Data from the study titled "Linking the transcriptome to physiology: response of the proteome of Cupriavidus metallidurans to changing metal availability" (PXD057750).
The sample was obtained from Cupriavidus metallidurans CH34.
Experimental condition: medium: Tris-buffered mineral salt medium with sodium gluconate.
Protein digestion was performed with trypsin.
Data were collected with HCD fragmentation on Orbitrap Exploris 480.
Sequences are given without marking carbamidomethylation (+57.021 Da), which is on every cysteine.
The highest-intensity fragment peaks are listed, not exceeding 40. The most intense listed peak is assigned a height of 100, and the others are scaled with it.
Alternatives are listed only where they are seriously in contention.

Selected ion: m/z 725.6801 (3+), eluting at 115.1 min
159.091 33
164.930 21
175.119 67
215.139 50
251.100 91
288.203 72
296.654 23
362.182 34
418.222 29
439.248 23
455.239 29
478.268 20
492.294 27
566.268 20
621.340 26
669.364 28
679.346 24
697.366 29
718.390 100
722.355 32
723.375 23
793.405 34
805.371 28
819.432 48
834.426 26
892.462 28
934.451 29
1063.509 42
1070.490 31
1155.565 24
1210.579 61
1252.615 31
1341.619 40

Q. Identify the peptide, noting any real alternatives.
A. ELHGFIHMFEDTPEFVAR (0.99)

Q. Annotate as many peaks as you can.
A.
- 175.12: y1
- 492.29: y4
- 621.34: y5
- 718.39: y6
- 819.43: y7
- 934.45: y8
- 1063.51: y9
- 1210.58: y10
- 1341.62: y11
- 697.37: b6
- 834.43: b7
- 362.18: b3-H2O
- 566.27: b5-H2O
- 215.14: a2
- 455.24: int. LHGF
Apparently also in the isolation window: DYNEALVHQIVVAYQANAR/3 at m/z 725.37, with y6 722.36, b7 805.37, y8 892.46, b9 1070.49